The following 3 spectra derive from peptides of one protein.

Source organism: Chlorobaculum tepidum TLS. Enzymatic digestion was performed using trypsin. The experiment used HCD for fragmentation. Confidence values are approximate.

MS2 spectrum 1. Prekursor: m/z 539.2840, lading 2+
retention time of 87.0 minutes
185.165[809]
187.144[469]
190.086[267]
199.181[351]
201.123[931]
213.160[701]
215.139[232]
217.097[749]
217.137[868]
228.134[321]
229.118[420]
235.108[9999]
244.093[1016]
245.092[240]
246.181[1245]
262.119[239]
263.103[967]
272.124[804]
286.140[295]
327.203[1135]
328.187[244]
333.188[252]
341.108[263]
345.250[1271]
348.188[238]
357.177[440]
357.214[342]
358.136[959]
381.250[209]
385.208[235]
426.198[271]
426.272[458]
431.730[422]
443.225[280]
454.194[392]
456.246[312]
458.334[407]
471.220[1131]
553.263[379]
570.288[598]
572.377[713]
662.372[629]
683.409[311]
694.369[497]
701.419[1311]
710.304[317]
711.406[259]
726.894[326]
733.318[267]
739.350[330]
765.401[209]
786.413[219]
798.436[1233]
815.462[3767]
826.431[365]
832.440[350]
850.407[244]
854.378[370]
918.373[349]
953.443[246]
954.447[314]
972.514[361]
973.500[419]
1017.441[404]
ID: DFNENIVVK [0.99]
What each peak is:
185.165[809] [int. IV-CO]
187.144[469] [unassigned]
190.086[267] [unassigned]
199.181[351] [unassigned]
201.123[931] [unassigned]
213.160[701] [int. IV]
215.139[232] [unassigned]
217.097[749] [unassigned]
217.137[868] [unassigned]
228.134[321] [int. NI]
229.118[420] [unassigned]
235.108[9999] [a2]
244.093[1016] [int. NE]
245.092[240] [b2-H2O]
246.181[1245] [y2]
262.119[239] [int. FN]
263.103[967] [b2]
272.124[804] [unassigned]
286.140[295] [unassigned]
327.203[1135] [int. NIV]
328.187[244] [unassigned]
333.188[252] [unassigned]
341.108[263] [unassigned]
345.250[1271] [y3]
348.188[238] [unassigned]
357.177[440] [int. ENI]
357.214[342] [unassigned]
358.136[959] [int. NEN]
381.250[209] [unassigned]
385.208[235] [unassigned]
426.198[271] [unassigned]
426.272[458] [int. NIVV]
431.730[422] [unassigned]
443.225[280] [unassigned]
454.194[392] [unassigned]
456.246[312] [int. ENIV]
458.334[407] [y4]
471.220[1131] [int. NENI]
553.263[379] [unassigned]
570.288[598] [unassigned]
572.377[713] [y5]
662.372[629] [unassigned]
683.409[311] [y6-H2O]
694.369[497] [unassigned]
701.419[1311] [y6]
710.304[317] [unassigned]
711.406[259] [unassigned]
726.894[326] [unassigned]
733.318[267] [b6]
739.350[330] [unassigned]
765.401[209] [unassigned]
786.413[219] [unassigned]
798.436[1233] [y7-NH3]
815.462[3767] [y7]
826.431[365] [unassigned]
832.440[350] [unassigned]
850.407[244] [unassigned]
854.378[370] [unassigned]
918.373[349] [unassigned]
953.443[246] [unassigned]
954.447[314] [unassigned]
972.514[361] [unassigned]
973.500[419] [unassigned]
1017.441[404] [unassigned]

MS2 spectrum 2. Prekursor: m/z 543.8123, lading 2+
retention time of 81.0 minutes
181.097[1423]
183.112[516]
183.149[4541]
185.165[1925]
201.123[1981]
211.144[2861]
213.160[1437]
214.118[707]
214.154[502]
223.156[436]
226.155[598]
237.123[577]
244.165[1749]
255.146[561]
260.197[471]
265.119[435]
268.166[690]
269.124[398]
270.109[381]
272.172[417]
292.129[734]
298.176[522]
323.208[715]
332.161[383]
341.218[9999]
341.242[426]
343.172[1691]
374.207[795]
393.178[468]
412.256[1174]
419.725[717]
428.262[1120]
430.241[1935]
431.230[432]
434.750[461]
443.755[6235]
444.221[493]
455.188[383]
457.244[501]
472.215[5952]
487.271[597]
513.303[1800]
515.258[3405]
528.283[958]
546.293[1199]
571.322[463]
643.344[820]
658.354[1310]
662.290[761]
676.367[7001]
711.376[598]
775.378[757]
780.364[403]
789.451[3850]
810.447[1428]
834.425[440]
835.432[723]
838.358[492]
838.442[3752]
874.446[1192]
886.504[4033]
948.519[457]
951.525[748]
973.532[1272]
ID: ISPLYTAPPK [0.99]
What each peak is:
181.097[1423] [unassigned]
183.112[516] [b2-H2O]
183.149[4541] [int. PL-CO]
185.165[1925] [unassigned]
201.123[1981] [b2]
211.144[2861] [int. PL]
213.160[1437] [unassigned]
214.118[707] [unassigned]
214.154[502] [unassigned]
223.156[436] [unassigned]
226.155[598] [y2-H2O]
237.123[577] [int. YT-CO]
244.165[1749] [y2]
255.146[561] [unassigned]
260.197[471] [unassigned]
265.119[435] [int. YT]
268.166[690] [unassigned]
269.124[398] [unassigned]
270.109[381] [unassigned]
272.172[417] [unassigned]
292.129[734] [unassigned]
298.176[522] [b3]
323.208[715] [y3-H2O]
332.161[383] [unassigned]
341.218[9999] [y3]
341.242[426] [unassigned]
343.172[1691] [unassigned]
374.207[795] [int. PLY]
393.178[468] [unassigned]
412.256[1174] [y4]
419.725[717] [unassigned]
428.262[1120] [unassigned]
430.241[1935] [unassigned]
431.230[432] [unassigned]
434.750[461] [y8-H2O 2+]
443.755[6235] [y8 2+]
444.221[493] [unassigned]
455.188[383] [unassigned]
457.244[501] [unassigned]
472.215[5952] [unassigned]
487.271[597] [y9 2+]
513.303[1800] [y5]
515.258[3405] [unassigned]
528.283[958] [unassigned]
546.293[1199] [int. PLYTA]
571.322[463] [unassigned]
643.344[820] [int. PLYTAP]
658.354[1310] [y6-H2O]
662.290[761] [unassigned]
676.367[7001] [y6]
711.376[598] [unassigned]
775.378[757] [unassigned]
780.364[403] [unassigned]
789.451[3850] [y7]
810.447[1428] [unassigned]
834.425[440] [unassigned]
835.432[723] [unassigned]
838.358[492] [unassigned]
838.442[3752] [unassigned]
874.446[1192] [unassigned]
886.504[4033] [y8]
948.519[457] [unassigned]
951.525[748] [unassigned]
973.532[1272] [y9]

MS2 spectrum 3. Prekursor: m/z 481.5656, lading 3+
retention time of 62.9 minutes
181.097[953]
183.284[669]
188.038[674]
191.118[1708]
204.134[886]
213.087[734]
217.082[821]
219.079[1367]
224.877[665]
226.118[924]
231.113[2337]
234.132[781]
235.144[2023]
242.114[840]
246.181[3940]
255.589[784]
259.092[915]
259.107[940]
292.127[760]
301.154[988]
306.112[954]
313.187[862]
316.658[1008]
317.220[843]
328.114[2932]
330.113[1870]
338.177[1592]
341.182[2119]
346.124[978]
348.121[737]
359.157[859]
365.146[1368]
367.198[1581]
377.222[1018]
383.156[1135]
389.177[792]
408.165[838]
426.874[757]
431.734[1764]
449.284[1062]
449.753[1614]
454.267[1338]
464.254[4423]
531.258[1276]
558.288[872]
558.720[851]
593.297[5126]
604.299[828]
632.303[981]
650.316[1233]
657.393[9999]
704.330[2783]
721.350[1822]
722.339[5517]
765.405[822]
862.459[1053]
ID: YKVGDSAEESMVK [0.99]
What each peak is:
181.097[953] [unassigned]
183.284[669] [unassigned]
188.038[674] [unassigned]
191.118[1708] [unassigned]
204.134[886] [unassigned]
213.087[734] [unassigned]
217.082[821] [unassigned]
219.079[1367] [unassigned]
224.877[665] [unassigned]
226.118[924] [unassigned]
231.113[2337] [unassigned]
234.132[781] [unassigned]
235.144[2023] [unassigned]
242.114[840] [unassigned]
246.181[3940] [y2]
255.589[784] [unassigned]
259.092[915] [unassigned]
259.107[940] [unassigned]
292.127[760] [unassigned]
301.154[988] [unassigned]
306.112[954] [unassigned]
313.187[862] [unassigned]
316.658[1008] [b6-H2O 2+]
317.220[843] [unassigned]
328.114[2932] [int. EES-H2O]
330.113[1870] [int. ESM-H2O]
338.177[1592] [unassigned]
341.182[2119] [unassigned]
346.124[978] [int. EES]
348.121[737] [int. ESM]
359.157[859] [int. VGDS]
365.146[1368] [unassigned]
367.198[1581] [unassigned]
377.222[1018] [y3]
383.156[1135] [unassigned]
389.177[792] [unassigned]
408.165[838] [unassigned]
426.874[757] [unassigned]
431.734[1764] [unassigned]
449.284[1062] [unassigned]
449.753[1614] [unassigned]
454.267[1338] [unassigned]
464.254[4423] [y4]
531.258[1276] [unassigned]
558.288[872] [unassigned]
558.720[851] [unassigned]
593.297[5126] [y5]
604.299[828] [unassigned]
632.303[981] [b6-H2O]
650.316[1233] [b6]
657.393[9999] [unassigned]
704.330[2783] [b7-NH3]
721.350[1822] [b7]
722.339[5517] [y6]
765.405[822] [unassigned]
862.459[1053] [unassigned]

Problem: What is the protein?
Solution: AcrB/AcrD/AcrF family protein (CT2047, Q8KAV4).

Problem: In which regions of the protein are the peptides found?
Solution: YKVGDSAEESMVK (100-112), DFNENIVVK (225-233), ISPLYTAPPK (880-889).

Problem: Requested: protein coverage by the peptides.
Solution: The covered part amounts to 32 of 1077 residues (3%).